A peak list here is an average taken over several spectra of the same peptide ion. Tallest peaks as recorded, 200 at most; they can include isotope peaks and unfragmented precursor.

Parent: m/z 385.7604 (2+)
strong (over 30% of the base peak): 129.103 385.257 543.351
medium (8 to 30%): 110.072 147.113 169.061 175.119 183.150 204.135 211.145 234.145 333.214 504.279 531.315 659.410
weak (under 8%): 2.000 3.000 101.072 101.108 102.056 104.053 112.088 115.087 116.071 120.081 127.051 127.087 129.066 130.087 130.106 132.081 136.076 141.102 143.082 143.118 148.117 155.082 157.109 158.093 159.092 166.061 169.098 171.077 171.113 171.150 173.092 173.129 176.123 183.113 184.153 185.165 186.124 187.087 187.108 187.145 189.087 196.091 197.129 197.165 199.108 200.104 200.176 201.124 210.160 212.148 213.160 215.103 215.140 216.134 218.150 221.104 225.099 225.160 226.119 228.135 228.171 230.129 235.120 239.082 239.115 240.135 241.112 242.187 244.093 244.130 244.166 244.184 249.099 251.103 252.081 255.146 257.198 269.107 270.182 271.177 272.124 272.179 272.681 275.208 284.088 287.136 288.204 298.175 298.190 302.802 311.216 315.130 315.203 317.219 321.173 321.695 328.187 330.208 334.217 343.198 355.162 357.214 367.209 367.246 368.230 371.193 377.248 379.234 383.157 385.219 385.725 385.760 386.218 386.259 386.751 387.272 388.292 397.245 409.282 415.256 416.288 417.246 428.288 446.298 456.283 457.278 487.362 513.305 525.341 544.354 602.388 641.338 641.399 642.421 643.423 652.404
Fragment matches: 147.11: y1 | 234.15: y2 | 333.21: y3 | 446.30: y4 | 543.35: y5 | 272.18: y5^2 | 642.42: y6 | 228.17: b2 | 129.10: y1-H2O | 130.09: y1-NH3 | 216.13: y2-H2O | 315.20: y3-H2O | 428.29: y4-H2O | 215.14: y4-NH3^2 | 525.34: y5-H2O | 210.16: b2-H2O | 211.15: b2-NH3 | 101.11: a1 | 200.18: a2 | 377.25: precursor-NH3^2 | 385.76: precursor^2 | 397.25: internal PIVS | 409.28: internal VPIV | 130.11: y1-H2O+i | 148.12: y1+i | 212.15: b2-NH3+i | 272.68: y5^2+i | 334.22: y3+i | 544.35: y5+i | 643.42: y6+i
Top hit: KVPIVSK
Probability correct: 0.99
Modifications: none
Matched intensity: 41%
Protein match: DNA helicase IV (helD, P15038)
Position in protein: 289-295
Protein's organism: Escherichia coli

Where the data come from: Species: Escherichia coli. Fragmentation type: HCD.